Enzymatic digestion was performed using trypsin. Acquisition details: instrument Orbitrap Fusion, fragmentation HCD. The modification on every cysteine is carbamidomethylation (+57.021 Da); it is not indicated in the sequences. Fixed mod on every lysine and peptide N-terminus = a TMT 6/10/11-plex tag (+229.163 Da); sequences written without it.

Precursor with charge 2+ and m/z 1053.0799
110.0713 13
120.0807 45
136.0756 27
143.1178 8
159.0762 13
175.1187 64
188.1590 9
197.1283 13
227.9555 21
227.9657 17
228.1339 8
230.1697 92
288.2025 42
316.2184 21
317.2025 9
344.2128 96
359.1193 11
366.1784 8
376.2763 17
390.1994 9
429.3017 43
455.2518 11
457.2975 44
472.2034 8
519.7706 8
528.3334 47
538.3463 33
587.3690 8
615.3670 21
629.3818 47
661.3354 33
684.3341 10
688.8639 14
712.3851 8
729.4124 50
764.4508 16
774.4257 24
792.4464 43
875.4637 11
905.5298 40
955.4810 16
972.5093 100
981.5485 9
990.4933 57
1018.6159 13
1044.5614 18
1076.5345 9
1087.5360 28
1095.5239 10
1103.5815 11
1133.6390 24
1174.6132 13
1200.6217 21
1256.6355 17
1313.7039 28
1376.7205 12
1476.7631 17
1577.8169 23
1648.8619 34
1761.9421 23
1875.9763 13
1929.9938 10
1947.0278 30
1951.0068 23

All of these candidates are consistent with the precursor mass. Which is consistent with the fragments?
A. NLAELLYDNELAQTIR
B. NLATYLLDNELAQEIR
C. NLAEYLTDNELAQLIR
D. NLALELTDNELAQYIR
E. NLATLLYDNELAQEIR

Candidate B. The b and y ions that match come to 8 for A, 19 for B, 8 for C, 8 for D and 16 for E.

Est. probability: 99%
What each peak is: Y immonium (136.0756); y1 (175.1187); tag ion (230.1697); y2 (288.2025); a1 (316.2184); b1 (344.2128); int. DNE (359.1193); a2 (429.3017); b2 (457.2975); int. LDNE (472.2034); b3 (528.3334); b4 (629.3818); a5 (764.4508); b5 (792.4464); b6 (905.5298); y8-17 (955.4810); y8 (972.5093); b7 (1018.6159); parent-17^2 (1044.5614); y9 (1087.5360); b8 (1133.6390); y10 (1200.6217); y11 (1313.7039); b10 (1376.7205); y12 (1476.7631); y13 (1577.8169); y14 (1648.8619); y15 (1761.9421)